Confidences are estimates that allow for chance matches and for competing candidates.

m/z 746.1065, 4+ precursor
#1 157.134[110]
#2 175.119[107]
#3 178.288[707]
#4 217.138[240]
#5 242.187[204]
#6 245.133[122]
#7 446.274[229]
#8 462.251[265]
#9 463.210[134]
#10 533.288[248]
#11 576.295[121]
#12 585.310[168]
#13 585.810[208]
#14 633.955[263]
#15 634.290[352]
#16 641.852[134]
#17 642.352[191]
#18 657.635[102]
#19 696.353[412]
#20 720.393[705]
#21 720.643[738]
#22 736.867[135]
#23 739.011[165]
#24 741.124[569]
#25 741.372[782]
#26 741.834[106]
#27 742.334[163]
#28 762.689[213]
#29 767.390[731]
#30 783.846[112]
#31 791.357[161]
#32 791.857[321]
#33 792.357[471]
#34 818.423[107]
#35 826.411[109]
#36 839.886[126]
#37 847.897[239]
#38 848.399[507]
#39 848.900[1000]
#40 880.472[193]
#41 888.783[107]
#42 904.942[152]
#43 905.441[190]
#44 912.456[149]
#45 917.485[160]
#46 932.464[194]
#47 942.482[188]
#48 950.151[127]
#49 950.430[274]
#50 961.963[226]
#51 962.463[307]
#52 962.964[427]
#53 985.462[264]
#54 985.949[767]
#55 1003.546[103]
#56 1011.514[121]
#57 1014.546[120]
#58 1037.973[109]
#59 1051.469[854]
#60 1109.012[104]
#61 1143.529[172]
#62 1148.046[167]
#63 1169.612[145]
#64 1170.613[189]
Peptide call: RGEVFYARPEFC[+57.0215]TDNGAMIAYAGMVR [90%]
Formula: C130H197N37O38S3 | Calculated mass: 2980.3782 Da | Matched intensity: 30% | Bonds covered: 8 of 25 | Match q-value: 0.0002 | From protein: tRNA N6-adenosine threonylcarbamoyltransferase (tsaD, Q8XBK3) | Protein positions: 287-312 | Species: Escherichia coli | Neutral mass: 2980.397 Da
Annotation:
- b18 2+, 1051.469
- b17 2+, 985.949
- y7, 767.390
- y6, 696.353
- b16 3+ iso1, 634.290
- b16 2+, 950.430
- y4, 462.251
- b16 3+, 633.955
- y5, 533.288
- b20 3+, 762.689
- y8, 880.472
- b20 2+, 1143.529
- b19 3+, 739.011
- y9, 1011.514
- y1, 175.119
- b17 3+, 657.635

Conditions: Species: Escherichia coli. Experimental condition: fraction: peptide SEC fraction 7. Cleavage enzyme: trypsin. Tandem mass spectra were obtained on Orbitrap Fusion Lumos by means of HCD fragmentation.